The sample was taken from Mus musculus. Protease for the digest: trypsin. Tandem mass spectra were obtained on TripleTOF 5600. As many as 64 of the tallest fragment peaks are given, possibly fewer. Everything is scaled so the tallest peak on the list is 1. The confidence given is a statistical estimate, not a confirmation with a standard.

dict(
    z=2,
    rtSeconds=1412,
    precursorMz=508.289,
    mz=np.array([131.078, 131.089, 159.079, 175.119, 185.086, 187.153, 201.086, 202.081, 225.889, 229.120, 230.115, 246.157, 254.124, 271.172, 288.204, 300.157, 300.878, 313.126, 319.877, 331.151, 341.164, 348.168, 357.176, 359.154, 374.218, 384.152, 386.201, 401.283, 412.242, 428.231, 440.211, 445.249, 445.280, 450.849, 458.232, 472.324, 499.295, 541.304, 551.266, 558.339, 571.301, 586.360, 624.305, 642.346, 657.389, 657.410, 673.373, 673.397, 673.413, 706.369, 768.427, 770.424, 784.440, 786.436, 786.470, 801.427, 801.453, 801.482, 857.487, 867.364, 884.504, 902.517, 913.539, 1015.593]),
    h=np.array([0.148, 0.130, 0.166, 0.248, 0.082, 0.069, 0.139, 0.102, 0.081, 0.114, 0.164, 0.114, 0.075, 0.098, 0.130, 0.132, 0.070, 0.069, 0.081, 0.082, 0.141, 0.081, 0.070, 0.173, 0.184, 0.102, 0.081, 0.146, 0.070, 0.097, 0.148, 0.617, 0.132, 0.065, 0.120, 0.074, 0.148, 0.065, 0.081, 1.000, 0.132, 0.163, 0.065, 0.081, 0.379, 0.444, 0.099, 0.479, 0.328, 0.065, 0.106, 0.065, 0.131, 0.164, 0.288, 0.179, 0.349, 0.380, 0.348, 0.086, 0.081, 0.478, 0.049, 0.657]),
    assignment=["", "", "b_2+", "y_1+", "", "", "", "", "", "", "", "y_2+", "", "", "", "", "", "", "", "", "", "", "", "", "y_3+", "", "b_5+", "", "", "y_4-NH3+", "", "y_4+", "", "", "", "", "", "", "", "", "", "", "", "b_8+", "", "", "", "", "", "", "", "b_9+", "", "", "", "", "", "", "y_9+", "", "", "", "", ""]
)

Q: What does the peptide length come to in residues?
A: A total of 11 residues.

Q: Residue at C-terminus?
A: R (arginine).

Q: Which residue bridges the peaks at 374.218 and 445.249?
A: The gap is 71.031, which matches alanine (A), residue mass 71.037.

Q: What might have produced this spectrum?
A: TGLGGGKAQAR
ID confidence: 98%

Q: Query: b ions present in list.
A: b2, b5, b8 and b9.